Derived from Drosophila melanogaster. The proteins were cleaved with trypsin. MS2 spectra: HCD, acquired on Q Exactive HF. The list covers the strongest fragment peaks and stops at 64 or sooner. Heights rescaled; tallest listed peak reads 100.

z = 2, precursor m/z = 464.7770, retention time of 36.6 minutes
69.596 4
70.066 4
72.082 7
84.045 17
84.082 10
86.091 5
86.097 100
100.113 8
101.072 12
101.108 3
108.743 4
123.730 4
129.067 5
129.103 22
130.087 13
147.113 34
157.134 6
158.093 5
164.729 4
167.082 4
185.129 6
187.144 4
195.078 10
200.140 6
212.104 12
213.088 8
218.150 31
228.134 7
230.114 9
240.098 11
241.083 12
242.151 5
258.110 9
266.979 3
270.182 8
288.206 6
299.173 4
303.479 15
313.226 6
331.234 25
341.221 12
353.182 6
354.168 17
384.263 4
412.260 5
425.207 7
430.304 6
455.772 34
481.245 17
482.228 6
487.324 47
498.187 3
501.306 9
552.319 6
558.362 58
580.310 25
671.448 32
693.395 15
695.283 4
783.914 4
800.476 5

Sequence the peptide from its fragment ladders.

At charge 2+, a precursor m/z of 464.7770 gives a neutral mass of 927.539 Da.

y series (read from the C-terminus; start 19.018, water plus a proton):
y1 147.113: +128.095 = K
y2 218.150: +71.037 = A
y3 331.234: +113.084 = L/I
y4 430.304: +99.070 = V
y5 487.324: +57.020 = G
y6 558.362: +71.038 = A
y7 671.448: +113.086 = L/I
y8 800.476: +129.028 = E
From the last y ion up to MH+: 128.07 = Q

The matched sequence, QELAGVLAK, has a theoretical mass of 927.539 Da. Telling L from I takes more than these masses.

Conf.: very high
Assigned peaks: immonium V = 72.082, immonium E-H2O = 84.045, immonium K-NH3 = 84.082, immonium L/I = 86.097, a1 = 101.072, immonium K = 101.108, int(AG) = 129.067, y1-H2O = 129.103, y1-NH3 = 130.087, y1 = 147.113, int(LA-CO) = 157.134, int(LA) = 185.129, y2-H2O = 200.140, y2 = 218.150, int(AGV) = 228.134, a2 = 230.114, b2-H2O = 240.098, b2-NH3 = 241.083, int(LAG) = 242.151, b2 = 258.110, int(GVL) = 270.182, y3-H2O = 313.226, y3 = 331.234, int(LAGV) = 341.221, b3-H2O = 353.182, b3-NH3 = 354.168, b4-NH3 = 425.207, y4 = 430.304, precursor-H2O++ = 455.772, b5-H2O = 481.245, b5-NH3 = 482.228, y5 = 487.324, y6 = 558.362, b6-H2O = 580.310, y7 = 671.448, b7-H2O = 693.395, y8 = 800.476